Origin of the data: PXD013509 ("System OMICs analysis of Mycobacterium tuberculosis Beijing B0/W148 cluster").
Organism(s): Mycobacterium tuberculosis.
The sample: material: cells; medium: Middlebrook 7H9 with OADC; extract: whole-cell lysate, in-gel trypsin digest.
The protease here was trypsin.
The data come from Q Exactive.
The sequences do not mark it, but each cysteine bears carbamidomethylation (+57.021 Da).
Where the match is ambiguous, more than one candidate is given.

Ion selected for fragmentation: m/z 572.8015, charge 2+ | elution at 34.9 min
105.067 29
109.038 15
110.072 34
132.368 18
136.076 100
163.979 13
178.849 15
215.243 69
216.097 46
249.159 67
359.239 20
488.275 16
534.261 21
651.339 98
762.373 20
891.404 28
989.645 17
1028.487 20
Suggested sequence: GQIASEEALAR
How sure: possible
Peaks accounted for:
105.067 29 ?
109.038 15 ?
110.072 34 ?
132.368 18 ?
136.076 100 ?
163.979 13 ?
178.849 15 ?
215.243 69 ?
216.097 46 ?
249.159 67 ?
359.239 20 y3
488.275 16 ?
534.261 21 ?
651.339 98 ?
762.373 20 ?
891.404 28 ?
989.645 17 ?
1028.487 20 ?